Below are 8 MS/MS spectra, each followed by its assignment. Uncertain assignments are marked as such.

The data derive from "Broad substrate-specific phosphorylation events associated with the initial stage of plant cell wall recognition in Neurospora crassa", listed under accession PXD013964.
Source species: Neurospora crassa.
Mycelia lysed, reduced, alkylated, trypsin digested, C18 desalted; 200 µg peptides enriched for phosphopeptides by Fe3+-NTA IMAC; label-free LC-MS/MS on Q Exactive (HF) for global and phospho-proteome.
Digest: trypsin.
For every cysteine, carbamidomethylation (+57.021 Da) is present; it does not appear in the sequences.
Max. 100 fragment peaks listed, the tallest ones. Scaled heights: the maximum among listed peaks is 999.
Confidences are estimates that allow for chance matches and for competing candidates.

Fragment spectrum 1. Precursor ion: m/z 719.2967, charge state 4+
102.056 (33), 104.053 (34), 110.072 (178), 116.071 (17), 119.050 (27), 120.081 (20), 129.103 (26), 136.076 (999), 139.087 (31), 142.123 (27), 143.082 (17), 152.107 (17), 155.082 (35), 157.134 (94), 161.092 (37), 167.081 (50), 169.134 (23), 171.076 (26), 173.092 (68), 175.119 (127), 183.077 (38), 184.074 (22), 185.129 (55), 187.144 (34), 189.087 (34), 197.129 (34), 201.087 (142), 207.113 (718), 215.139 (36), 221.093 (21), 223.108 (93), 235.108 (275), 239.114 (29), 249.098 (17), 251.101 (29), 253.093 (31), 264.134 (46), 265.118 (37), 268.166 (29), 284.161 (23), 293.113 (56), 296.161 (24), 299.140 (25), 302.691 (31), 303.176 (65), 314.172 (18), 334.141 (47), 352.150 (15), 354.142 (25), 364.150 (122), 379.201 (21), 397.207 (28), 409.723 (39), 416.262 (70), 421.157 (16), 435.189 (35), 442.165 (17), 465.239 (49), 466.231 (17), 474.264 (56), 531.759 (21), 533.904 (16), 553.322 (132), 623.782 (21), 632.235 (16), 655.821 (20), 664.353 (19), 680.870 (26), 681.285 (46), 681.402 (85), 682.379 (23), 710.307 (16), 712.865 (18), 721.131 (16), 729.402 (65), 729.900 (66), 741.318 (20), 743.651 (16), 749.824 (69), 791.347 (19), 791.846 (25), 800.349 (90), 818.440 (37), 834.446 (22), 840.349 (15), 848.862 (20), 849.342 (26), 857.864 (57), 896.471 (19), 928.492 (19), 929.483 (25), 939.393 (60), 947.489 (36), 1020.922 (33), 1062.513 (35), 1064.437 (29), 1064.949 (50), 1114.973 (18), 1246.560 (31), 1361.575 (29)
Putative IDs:
1. AYEALTSYYDTHDS[+79.9663]DDEHQHLQR - 0.99
Monoisotopic mass: 2873.1566 Da
Mass error: +0.4 ppm
Bonds covered: 11 of 22
Ion assignments: 102.056 = imm(E); 110.072 = imm(H); 136.076 = imm(Y); 157.134 = int AL-CO; 161.092 = int TS-CO; 171.076 = int TS-H2O; 173.092 = int EA-CO; 175.119 = y1; 183.077 = int EA-H2O; 185.129 = int AL; 187.144 = int LT-CO; 189.087 = int TS; 197.129 = int LT-H2O; 201.087 = int EA; 207.113 = a2; 215.139 = int LT; 223.108 = int SY-CO; 235.108 = b2; 239.114 = int TH; 251.101 = int SY; 253.093 = int HD; 265.118 = int YE-CO; 293.113 = int YE; 296.161 = int EAL-H2O; 303.176 = y2; 314.172 = int EAL; 334.141 = int TSY-H2O; 352.150 = int TSY; 354.142 = int DTH; 364.150 = b3; 409.723 = y6++; 416.262 = y3; 435.189 = b4; 442.165 = int YYD; 465.239 = y7-H2O++; 531.759 = y8++; 553.322 = y4; 623.782 = y10-H3PO4++; 664.353 = y5-NH3; 749.824 = y12-H3PO4++; 818.440 = y6; 849.342 = y13++; 939.393 = y15-H3PO4++; 947.489 = y7; 1020.922 = y16-H3PO4++; 1062.513 = y8; 1064.437 = y17-H3PO4++; 1114.973 = y18-H3PO4++; 1246.560 = y10-H3PO4; 1361.575 = y11-H3PO4

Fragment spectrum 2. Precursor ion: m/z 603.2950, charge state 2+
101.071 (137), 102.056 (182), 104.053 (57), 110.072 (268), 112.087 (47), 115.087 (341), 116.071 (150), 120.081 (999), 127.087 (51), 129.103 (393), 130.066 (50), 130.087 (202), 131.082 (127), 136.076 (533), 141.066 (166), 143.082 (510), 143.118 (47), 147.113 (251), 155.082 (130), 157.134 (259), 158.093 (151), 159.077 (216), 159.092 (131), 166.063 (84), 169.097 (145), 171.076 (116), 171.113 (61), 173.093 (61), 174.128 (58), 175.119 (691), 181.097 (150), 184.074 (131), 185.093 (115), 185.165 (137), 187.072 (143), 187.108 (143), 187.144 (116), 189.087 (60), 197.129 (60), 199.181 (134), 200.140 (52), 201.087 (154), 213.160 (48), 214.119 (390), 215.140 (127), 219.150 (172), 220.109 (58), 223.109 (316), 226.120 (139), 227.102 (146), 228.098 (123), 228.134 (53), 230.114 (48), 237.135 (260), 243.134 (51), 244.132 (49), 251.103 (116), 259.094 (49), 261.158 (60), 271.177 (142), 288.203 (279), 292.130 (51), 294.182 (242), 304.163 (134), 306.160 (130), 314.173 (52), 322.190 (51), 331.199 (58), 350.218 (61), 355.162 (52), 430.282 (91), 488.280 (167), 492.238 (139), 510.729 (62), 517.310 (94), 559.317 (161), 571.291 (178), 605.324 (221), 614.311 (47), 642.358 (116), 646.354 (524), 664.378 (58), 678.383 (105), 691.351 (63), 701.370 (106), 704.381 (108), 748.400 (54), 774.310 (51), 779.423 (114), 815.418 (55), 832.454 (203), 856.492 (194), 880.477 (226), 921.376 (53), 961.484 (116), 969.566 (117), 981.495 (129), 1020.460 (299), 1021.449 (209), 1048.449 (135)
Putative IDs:
1. M[+15.9949]PEQVLWMR - 0.90
Monoisotopic mass: 1204.5733 Da
Mass error: +1.8 ppm
Bonds covered: 6 of 8
Ion assignments: 101.071 = imm(Q); 102.056 = imm(E); 104.053 = imm(M); 112.087 = imm(R-NH3); 158.093 = y1-NH3; 159.092 = imm(W); 175.119 = y1; 181.097 = b2-CH4SO; 306.160 = y2; 492.238 = y3; 571.291 = parent-CH4SO++; 605.324 = y4; 815.418 = y6-NH3; 832.454 = y6; 961.484 = y7

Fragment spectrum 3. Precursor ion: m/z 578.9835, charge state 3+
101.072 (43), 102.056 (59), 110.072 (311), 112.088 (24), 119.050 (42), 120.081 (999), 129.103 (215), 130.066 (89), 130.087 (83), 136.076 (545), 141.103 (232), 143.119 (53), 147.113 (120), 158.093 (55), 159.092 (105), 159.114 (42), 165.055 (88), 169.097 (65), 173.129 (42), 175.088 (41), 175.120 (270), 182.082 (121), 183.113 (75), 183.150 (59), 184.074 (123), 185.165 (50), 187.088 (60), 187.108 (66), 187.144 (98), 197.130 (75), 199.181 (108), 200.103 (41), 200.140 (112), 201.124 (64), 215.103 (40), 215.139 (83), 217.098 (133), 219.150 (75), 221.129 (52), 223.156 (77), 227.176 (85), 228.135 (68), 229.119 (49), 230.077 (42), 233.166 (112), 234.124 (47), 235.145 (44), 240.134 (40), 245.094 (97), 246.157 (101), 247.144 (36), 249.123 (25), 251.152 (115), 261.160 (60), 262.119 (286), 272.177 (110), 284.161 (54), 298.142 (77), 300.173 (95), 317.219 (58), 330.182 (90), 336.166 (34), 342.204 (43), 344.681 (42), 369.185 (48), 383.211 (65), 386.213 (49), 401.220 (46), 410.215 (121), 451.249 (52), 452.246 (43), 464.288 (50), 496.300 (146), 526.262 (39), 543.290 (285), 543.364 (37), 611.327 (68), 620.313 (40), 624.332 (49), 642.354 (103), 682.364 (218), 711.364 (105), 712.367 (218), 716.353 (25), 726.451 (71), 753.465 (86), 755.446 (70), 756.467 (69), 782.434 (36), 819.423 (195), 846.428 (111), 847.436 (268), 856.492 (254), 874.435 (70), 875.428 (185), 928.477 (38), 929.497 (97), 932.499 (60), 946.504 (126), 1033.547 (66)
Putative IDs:
1. FNILDVTLHADAIHR - 0.99
Monoisotopic mass: 1733.9213 Da
Mass error: +4.2 ppm
Bonds covered: 9 of 14
Ion assignments: 110.072 = imm(H); 112.088 = imm(R-NH3); 120.081 = imm(F); 158.093 = y1-NH3; 175.120 = y1; 234.124 = a2; 245.094 = b2-NH3; 262.119 = b2; 342.204 = int ILD; 410.215 = y7++; 496.300 = y4; 611.327 = y5; 624.332 = y11++; 682.364 = y6; 819.423 = y7; 932.499 = y8; 1033.547 = y9

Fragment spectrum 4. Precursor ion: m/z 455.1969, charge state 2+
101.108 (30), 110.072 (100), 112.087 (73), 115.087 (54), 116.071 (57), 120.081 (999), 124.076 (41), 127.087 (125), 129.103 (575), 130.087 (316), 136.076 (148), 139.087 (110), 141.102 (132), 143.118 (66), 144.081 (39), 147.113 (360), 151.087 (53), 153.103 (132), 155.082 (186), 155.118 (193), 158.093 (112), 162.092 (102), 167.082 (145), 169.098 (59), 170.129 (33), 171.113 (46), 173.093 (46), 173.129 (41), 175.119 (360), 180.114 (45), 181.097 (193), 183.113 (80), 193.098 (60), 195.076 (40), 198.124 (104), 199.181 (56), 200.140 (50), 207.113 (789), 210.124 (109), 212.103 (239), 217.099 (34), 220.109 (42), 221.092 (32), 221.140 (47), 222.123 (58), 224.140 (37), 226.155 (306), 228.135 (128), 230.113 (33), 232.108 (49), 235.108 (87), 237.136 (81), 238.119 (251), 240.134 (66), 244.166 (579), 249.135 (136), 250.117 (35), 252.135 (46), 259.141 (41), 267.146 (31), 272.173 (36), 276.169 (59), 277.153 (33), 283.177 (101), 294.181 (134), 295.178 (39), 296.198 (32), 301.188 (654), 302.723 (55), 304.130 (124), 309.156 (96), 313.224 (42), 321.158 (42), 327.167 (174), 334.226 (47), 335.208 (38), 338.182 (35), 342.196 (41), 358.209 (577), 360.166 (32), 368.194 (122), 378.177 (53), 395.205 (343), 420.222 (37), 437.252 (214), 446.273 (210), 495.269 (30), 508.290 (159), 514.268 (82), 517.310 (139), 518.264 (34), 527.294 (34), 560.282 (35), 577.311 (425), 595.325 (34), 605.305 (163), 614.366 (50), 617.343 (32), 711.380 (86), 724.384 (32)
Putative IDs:
1. SFS[+79.9663]IGYR - 0.95
Monoisotopic mass: 908.3793 Da
Mass error: -0.1 ppm
Bonds covered: 5 of 6
Ion assignments: 112.087 = imm(R-NH3); 120.081 = imm(F); 136.076 = imm(Y); 158.093 = y1-NH3; 175.119 = y1; 207.113 = a2; 217.099 = b2-H2O; 235.108 = b2; 304.130 = b3-H3PO4; 321.158 = y2-NH3; 338.182 = y2; 378.177 = y3-NH3; 395.205 = y3; 508.290 = y4; 577.311 = y5-H3PO4; 724.384 = y6-H3PO4

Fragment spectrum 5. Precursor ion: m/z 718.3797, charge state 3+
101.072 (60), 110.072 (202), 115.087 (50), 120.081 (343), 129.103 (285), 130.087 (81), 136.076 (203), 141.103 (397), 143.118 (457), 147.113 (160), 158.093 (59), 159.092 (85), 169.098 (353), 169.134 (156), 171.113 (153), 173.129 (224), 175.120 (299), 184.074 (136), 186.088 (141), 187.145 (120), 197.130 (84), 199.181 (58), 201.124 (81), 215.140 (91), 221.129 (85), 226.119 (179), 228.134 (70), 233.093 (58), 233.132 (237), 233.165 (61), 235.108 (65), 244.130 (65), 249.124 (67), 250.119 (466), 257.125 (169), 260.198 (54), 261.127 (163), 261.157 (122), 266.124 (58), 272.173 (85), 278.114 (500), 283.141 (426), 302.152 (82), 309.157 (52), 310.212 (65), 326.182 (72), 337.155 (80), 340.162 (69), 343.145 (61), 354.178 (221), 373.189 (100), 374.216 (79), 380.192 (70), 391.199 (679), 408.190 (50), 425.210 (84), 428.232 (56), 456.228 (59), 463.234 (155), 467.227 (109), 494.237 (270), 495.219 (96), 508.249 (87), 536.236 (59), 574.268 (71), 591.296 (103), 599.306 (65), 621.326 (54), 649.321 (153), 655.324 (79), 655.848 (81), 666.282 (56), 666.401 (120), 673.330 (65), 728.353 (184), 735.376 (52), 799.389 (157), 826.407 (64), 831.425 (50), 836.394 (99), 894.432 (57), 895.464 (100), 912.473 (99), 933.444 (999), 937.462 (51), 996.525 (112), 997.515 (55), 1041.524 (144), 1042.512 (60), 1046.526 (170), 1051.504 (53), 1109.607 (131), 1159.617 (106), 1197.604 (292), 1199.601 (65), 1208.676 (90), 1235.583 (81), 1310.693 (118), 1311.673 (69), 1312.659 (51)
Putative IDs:
1. AVPANAATFLGVELAHQAMNK - 0.99
Monoisotopic mass: 2152.1099 Da
Mass error: +3.4 ppm
Bonds covered: 11 of 20
Ion assignments: 101.072 = imm(Q); 110.072 = imm(H); 120.081 = imm(F); 129.103 = y1-H2O; 130.087 = y1-NH3; 143.118 = a2; 147.113 = y1; 171.113 = b2; 244.130 = y2-NH3; 257.125 = int ANA; 261.157 = y2; 283.141 = int PAN; 354.178 = int PANA; 391.199 = int AATF; 463.234 = y4; 574.268 = y5-NH3; 591.296 = y5; 599.306 = y11++; 655.848 = y12++; 728.353 = y6; 799.389 = y7; 826.407 = b9-NH3; 912.473 = y8; 996.525 = b11-NH3; 1041.524 = y9; 1197.604 = y11; 1310.693 = y12

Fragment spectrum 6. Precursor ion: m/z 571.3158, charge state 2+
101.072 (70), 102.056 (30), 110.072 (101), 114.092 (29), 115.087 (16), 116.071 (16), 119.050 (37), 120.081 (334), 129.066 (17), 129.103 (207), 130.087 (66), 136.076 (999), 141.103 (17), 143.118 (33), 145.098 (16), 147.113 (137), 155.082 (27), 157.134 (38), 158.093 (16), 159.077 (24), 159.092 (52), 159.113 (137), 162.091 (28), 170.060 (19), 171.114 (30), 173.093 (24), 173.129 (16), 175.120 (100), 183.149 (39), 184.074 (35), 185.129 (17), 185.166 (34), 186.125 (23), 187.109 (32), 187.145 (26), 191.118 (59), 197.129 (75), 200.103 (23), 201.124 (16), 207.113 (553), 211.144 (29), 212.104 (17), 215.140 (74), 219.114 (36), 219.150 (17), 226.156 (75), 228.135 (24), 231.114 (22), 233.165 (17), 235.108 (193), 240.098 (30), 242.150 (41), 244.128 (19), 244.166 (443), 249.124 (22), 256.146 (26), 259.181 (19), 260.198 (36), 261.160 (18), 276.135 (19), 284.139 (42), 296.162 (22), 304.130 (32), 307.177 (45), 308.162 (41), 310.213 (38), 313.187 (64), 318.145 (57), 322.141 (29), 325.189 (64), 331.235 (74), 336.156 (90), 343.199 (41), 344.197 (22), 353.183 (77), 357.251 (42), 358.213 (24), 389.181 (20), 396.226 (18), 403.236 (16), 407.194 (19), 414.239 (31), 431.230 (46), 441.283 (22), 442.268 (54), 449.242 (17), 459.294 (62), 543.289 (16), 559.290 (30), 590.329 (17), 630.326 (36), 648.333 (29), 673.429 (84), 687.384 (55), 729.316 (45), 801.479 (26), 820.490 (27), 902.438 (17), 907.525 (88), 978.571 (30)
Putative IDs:
1. YASFTLQALK - 0.99
Monoisotopic mass: 1140.6179 Da
Mass error: -0.8 ppm
Bonds covered: 8 of 9
Ion assignments: 101.072 = imm(Q); 120.081 = imm(F); 129.103 = y1-H2O; 130.087 = y1-NH3; 136.076 = imm(Y); 147.113 = y1; 157.134 = int AL-CO; 159.077 = int AS; 185.129 = int AL; 187.145 = int TL-CO; 197.129 = int TL-H2O; 200.103 = int QA; 207.113 = a2; 215.140 = int TL; 231.114 = int FT-H2O; 235.108 = b2; 242.150 = int LQ; 249.124 = int FT; 260.198 = y2; 304.130 = b3-H2O; 313.187 = int LQA; 318.145 = int SFT-H2O; 322.141 = b3; 325.189 = int TLQ-H2O; 331.235 = y3; 336.156 = int SFT; 343.199 = int TLQ; 407.194 = int ASFT; 414.239 = int TLQA; 441.283 = y4-H2O; 442.268 = y4-NH3; 449.242 = int SFTL; 459.294 = y4; 673.429 = y6; 820.490 = y7; 907.525 = y8; 978.571 = y9

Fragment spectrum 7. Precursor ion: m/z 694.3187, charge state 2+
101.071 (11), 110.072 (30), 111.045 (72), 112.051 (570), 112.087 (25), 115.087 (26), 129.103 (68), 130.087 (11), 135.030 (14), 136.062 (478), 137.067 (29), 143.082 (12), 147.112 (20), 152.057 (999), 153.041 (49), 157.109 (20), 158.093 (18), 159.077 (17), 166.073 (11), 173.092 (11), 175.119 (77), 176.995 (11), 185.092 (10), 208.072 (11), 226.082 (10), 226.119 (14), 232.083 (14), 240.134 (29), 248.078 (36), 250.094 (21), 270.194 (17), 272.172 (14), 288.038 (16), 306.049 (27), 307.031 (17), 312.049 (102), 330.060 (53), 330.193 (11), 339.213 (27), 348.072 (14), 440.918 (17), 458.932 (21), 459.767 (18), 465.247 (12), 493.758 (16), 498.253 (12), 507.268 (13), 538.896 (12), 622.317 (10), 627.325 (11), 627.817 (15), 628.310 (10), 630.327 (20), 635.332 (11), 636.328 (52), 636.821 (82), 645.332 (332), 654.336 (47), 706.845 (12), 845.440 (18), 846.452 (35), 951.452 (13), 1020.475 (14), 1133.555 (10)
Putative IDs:
1. RLS[+79.9663]SSSTGSVGNR - 0.75
2. other - 0.25
Ion assignments: 112.087 = imm(R-NH3); 157.109 = y1-H2O; 158.093 = y1-NH3; 175.119 = y1; 270.194 = b2; 339.213 = b3-H3PO4; 645.332 = parent-H3PO4++; 951.452 = y10; 1020.475 = y11-H3PO4; 1133.555 = y12-H3PO4

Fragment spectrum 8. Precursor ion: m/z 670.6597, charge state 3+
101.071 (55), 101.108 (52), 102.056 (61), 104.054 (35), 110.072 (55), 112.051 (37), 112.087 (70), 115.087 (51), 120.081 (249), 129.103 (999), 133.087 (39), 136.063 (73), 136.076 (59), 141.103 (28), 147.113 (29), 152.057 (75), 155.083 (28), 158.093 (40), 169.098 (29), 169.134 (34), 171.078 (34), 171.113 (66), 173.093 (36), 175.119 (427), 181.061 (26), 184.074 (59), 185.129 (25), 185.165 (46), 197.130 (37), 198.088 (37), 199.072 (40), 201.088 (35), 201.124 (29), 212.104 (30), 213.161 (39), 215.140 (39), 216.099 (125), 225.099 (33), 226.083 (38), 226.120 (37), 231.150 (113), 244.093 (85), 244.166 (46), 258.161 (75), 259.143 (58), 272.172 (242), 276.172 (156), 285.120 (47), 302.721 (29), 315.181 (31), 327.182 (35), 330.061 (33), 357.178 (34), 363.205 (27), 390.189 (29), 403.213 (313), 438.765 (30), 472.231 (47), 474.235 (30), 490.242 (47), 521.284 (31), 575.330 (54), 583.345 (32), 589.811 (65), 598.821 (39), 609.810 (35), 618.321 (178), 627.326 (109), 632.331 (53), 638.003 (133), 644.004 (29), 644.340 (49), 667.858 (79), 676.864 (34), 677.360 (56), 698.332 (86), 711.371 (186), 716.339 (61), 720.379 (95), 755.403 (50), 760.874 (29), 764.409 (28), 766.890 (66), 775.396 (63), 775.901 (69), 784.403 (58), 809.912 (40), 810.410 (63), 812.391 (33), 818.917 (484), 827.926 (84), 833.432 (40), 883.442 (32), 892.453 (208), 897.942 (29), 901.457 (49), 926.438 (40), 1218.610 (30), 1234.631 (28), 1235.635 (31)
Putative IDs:
1. KFSQSVGPGAVRPES[+79.9663]PMR - 0.98
Monoisotopic mass: 2008.9554 Da
Mass error: +0.9 ppm
Bonds covered: 5 of 17
Ion assignments: 101.071 = imm(Q); 101.108 = a1; 102.056 = imm(E); 104.054 = imm(M); 112.087 = imm(R-NH3); 120.081 = imm(F); 155.083 = int GP; 158.093 = y1-NH3; 171.113 = int AV; 175.119 = y1; 198.088 = int SQ-H2O; 212.104 = int GPG; 216.099 = int SQ; 226.120 = int PGA; 258.161 = b2-H2O; 259.143 = b2-NH3; 276.172 = b2; 363.205 = b3; 403.213 = y3; 472.231 = y4-H3PO4; 474.235 = b4-NH3; 589.811 = y11-H3PO4++; 598.821 = b12-H2O++; 618.321 = y12-H3PO4++; 638.003 = parent-H3PO4+++; 667.858 = y13-H3PO4++; 677.360 = b6; 698.332 = y6-H3PO4; 711.371 = y14-H3PO4++; 755.403 = b15-H3PO4++; 775.396 = y15-H3PO4++; 775.901 = y15-H3PO4++ M+1; 818.917 = y16-H3PO4++; 892.453 = y17-H3PO4++; 1235.635 = y12-H3PO4